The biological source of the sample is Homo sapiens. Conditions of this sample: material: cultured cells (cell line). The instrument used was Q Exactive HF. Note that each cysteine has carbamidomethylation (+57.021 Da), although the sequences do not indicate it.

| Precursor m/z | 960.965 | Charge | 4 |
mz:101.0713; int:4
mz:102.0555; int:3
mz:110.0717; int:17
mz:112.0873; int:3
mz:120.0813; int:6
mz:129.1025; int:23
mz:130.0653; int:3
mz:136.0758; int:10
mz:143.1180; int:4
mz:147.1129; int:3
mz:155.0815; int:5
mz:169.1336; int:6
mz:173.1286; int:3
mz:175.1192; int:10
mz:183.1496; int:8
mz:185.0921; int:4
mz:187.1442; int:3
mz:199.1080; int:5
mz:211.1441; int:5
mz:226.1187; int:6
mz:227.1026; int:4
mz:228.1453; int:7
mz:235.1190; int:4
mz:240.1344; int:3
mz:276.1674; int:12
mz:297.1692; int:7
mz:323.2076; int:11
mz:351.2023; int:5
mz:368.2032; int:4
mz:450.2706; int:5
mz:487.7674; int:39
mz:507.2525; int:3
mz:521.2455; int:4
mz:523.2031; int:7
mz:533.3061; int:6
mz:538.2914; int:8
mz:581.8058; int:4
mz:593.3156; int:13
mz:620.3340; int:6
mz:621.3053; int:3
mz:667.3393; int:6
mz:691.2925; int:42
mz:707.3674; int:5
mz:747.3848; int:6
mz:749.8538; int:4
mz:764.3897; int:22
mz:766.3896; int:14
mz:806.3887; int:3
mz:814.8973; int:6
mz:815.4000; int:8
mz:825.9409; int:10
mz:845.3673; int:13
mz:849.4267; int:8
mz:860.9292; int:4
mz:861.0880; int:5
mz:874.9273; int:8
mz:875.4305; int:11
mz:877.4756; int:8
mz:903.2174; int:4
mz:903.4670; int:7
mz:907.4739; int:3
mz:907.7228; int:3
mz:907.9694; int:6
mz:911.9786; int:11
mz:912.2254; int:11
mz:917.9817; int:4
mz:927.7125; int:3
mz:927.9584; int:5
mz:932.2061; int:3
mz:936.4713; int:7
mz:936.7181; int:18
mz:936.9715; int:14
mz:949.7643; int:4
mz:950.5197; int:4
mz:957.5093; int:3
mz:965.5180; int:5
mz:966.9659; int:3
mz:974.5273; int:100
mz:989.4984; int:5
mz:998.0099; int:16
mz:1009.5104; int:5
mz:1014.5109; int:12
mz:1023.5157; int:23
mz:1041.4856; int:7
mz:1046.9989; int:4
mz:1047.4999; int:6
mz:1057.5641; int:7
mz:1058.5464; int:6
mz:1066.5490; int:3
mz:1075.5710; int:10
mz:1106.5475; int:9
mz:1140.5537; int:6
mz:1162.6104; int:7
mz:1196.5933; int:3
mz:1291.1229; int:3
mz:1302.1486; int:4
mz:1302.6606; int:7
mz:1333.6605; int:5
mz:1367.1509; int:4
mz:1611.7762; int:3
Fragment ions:
| m/z | ion |
|---|---|
| 175.12 | y1+ +R |
| 276.17 | y2+ +T |
| 533.31 | y4+ +KE |
| 620.33 | y5+ +S |
| 707.37 | y6+ +S |
| 764.39 | y7+ +G |
| 877.48 | y8+ +L |
| 974.53 | y9+ +P |
| 487.77 | y9++ |
| 1075.57 | y10+ +T |
| 538.29 | y10++ |
| 1162.61 | y11+ +S |
| 581.81 | y11++ |
| 1333.66 | y13+ +GN |
| 667.34 | y13++ |
| 766.39 | y15++ +PT |
| 1047.00 | y20++ |
| 228.15 | b2+ +RA |
| 523.20 | b5+ +S[Phospho]AG |
| 691.29 | b7+ +PA |
| 845.37 | b9+ +PG |
| 1041.49 | b11+ +PV |
| 521.25 | b11++ |
| 1140.55 | b12+ +V |
| 621.31 | b13++ +T |
| 749.85 | b16++ +AEG |
| 1611.78 | b17+ +L |
| 806.39 | b17++ |
| 874.93 | b18++ +H |
| 966.97 | b20++ +PS |
| 1023.52 | b21++ +L |
| 957.51 | y9-NH3+ |
| 1057.56 | y10-H2O+ |
| 1058.55 | y10-NH3+ |
| 849.43 | y17-H3PO4++ |
| 998.01 | y20-H3PO4++ |
| 1066.55 | y21-H3PO4++ |
| 1302.15 | y26-H3PO4++ |
| 297.17 | b3-H3PO4+ |
| 368.20 | b4-H3PO4+ |
| 593.32 | b7-H3PO4+ |
| 747.38 | b9-H3PO4+ |
| 825.94 | b18-H3PO4++ |
| 917.98 | b20-H3PO4++ |
| 1014.51 | b21-H2O++ |
| 1106.55 | b23-H3PO4++ |
| 1291.12 | b27-H3PO4++ |
| 936.47 | parent-H3PO4++++ |
| 155.08 | int. GP |
| 183.15 | int. LP-CO |
| 185.09 | int. PS |
| 199.11 | int. PT |
| 211.14 | int. LP |
| 226.12 | int. AGP |
| 235.12 | int. HP |
| 351.20 | int. PGPV |
| 450.27 | int. PGPVV |
| 102.06 | imm(E) |
| 110.07 | imm(H) |
| 112.09 | imm(R-NH3) |
| 875.43 | b18++ 13C |
| 936.72 | parent-H3PO4++++ 13C |
| 936.97 | parent-H3PO4++++ 13C2 |
| 1047.50 | y20++ 13C |
| 1302.66 | y26-H3PO4++ 13C |
Matches:
- RAS[Phospho]AGPAPGPVVTAEGLHPSLPS[Phospho]PTGNSTPLGSSKETR: 98%
Molecular formula: C157H260N48O60P2 | Share of listed intensity explained: 77% | Bond coverage: 24 of 37 | Order not fixed by the main ion series: R1-A2, S3-G5, P6-A7, P8-G9, P10-V11, A14-G16, P19-S20, P22-S23, P24-T25, G26-N27, K35-E36